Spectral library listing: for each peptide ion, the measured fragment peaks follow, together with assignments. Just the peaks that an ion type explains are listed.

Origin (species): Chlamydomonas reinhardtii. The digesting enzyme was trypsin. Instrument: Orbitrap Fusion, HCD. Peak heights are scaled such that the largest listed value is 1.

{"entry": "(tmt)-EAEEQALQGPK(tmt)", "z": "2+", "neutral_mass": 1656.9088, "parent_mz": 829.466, "mz_values": [230.17, 331.22, 359.21, 376.28, 430.25, 473.33, 530.35, 559.29, 640.40, 641.39, 658.41, 660.34, 688.33, 771.49, 816.39, 820.46, 820.96, 842.53, 887.43, 970.60, 1000.51, 1099.63, 1128.57, 1185.60, 1228.69, 1299.71], "intensity_values": [0.70, 0.12, 0.34, 0.24, 0.15, 0.50, 1.00, 0.34, 0.08, 0.18, 0.38, 0.08, 0.39, 0.34, 0.58, 0.32, 0.62, 0.34, 0.80, 0.21, 0.62, 0.17, 0.62, 0.31, 0.15, 0.24], "ion": ["cleaved tag", "a1", "b1", "y1", "b2", "y2", "y3", "b3", "y4-H2O", "y4-NH3", "y4", "a4", "b4", "y5", "b5", "precursor-H2O++", "precursor-NH3++", "y6", "b6", "y7", "b7", "y8", "b8", "b9", "y9", "y10"]}
Reliability: 99%

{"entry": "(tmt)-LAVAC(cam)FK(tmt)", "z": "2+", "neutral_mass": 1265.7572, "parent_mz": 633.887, "mz_values": [230.17, 315.26, 343.25, 376.28, 386.30, 414.29, 485.37, 513.36, 523.35, 584.40, 683.38, 716.44, 744.43, 754.41, 853.48, 863.50, 891.51, 924.52], "intensity_values": [1.00, 0.29, 0.60, 0.43, 0.07, 0.69, 0.10, 0.50, 0.21, 0.28, 0.41, 0.07, 0.19, 0.74, 0.45, 0.08, 0.10, 0.72], "ion": ["cleaved tag", "a1", "b1", "y1", "a2", "b2", "a3", "b3", "y2", "b4", "y3", "a5", "b5", "y4", "y5", "a6", "b6", "y6"]}
Reliability: 99%

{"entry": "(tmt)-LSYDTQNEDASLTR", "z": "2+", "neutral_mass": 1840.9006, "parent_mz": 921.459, "mz_values": [175.12, 230.17, 259.14, 315.26, 343.25, 430.29, 476.28, 547.32, 565.36, 593.35, 662.34, 708.38, 791.40, 809.43, 905.44, 912.45, 937.49, 1033.49, 1134.54, 1180.57, 1249.56, 1278.57, 1295.60, 1366.64, 1412.63, 1435.66, 1499.66], "intensity_values": [0.24, 0.55, 0.09, 0.28, 0.38, 0.25, 0.07, 1.00, 0.07, 0.11, 0.16, 0.78, 0.09, 0.17, 0.12, 0.46, 0.21, 0.10, 0.82, 0.10, 0.18, 0.07, 0.52, 0.10, 0.16, 0.06, 0.43], "ion": ["y1", "cleaved tag", "y2-NH3", "a1", "b1", "b2", "y4", "y5", "a3", "b3", "y6", "b4", "y7", "b5", "y8", "precursor-H2O++", "b6", "y9", "y10", "b8", "y11", "b9-NH3", "b9", "b10", "y12", "b11-H2O", "y13"]}
Reliability: 99%

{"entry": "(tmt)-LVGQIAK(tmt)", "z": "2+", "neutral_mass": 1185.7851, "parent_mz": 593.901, "mz_values": [230.17, 315.26, 343.25, 376.28, 414.33, 442.32, 447.31, 499.34, 560.40, 584.90, 585.39, 627.40, 688.46, 740.49, 745.48, 811.53, 844.55], "intensity_values": [0.87, 0.31, 0.84, 0.68, 0.10, 0.56, 0.68, 0.17, 0.30, 0.12, 0.22, 0.44, 0.13, 0.35, 1.00, 0.25, 0.95], "ion": ["cleaved tag", "a1", "b1", "y1", "a2", "b2", "y2", "b3", "y3", "precursor-H2O++", "precursor-NH3++", "b4", "y4", "b5", "y5", "b6", "y6"]}
Reliability: 99%

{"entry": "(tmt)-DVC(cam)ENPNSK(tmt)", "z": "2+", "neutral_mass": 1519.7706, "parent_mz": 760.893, "mz_values": [230.17, 345.20, 376.28, 416.27, 444.27, 463.31, 576.30, 577.35, 604.30, 674.40, 705.35, 733.34, 751.89, 752.38, 771.42, 788.45, 819.39, 847.38, 917.49, 944.44, 1058.48, 1077.52, 1145.51, 1176.59], "intensity_values": [0.54, 0.52, 0.17, 0.17, 0.24, 0.21, 0.10, 0.06, 0.23, 1.00, 0.18, 0.44, 0.25, 0.69, 0.08, 0.34, 0.18, 0.82, 0.15, 0.06, 0.13, 0.35, 0.08, 0.24], "ion": ["cleaved tag", "b1", "y1", "a2", "b2", "y2", "a3", "y3", "b3", "y4", "a4", "b4", "precursor-H2O++", "precursor-NH3++", "y5-NH3", "y5", "a5", "b5", "y6", "b6", "b7", "y7", "b8", "y8"]}
Reliability: 99%